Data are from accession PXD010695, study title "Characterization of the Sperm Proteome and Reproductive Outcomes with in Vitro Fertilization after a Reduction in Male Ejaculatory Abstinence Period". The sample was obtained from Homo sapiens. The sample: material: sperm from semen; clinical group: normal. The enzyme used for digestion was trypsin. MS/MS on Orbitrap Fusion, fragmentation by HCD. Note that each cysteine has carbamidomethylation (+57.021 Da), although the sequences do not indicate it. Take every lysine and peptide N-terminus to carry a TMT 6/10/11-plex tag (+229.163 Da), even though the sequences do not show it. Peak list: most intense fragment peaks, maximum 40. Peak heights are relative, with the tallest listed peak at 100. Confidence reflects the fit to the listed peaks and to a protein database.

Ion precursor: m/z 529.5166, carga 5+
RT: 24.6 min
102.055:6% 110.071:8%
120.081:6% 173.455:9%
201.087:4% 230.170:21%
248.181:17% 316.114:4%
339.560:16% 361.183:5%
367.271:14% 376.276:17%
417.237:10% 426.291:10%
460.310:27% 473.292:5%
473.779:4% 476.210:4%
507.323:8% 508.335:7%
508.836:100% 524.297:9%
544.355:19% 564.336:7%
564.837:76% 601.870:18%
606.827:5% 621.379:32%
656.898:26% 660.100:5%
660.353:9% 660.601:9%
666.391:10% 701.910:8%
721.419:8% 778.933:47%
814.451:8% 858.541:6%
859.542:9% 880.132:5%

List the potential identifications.
#1 PVTEKDLAEDAPWKK - 0.99

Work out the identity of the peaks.
imm E = 102.055, AE internal = 201.087, intact tag = 230.170, AED internal = 316.114, y4+++ = 339.560, y2++ = 367.271, y1+ = 376.276, b2+ = 426.291, y3++ = 460.310, KD internal = 473.292, b5++ = 507.323, y4++ = 508.836, y5++ = 544.355, b6++ = 564.837, y6++ = 601.870, b7++ = 621.379, b8++ = 656.898, y7++ = 666.391, y8++ = 701.910, b9++ = 721.419, b10++ = 778.933, b11++ = 814.451

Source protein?
Filamin-B (FLNB, O75369), residues 2 to 16.

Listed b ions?
b2, b5, b6, b7, b8, b9, b10 and b11.

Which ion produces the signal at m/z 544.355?
The m/z 544.355 peak is y5++, meaning the last 5 residues (APWKK), charge 2+.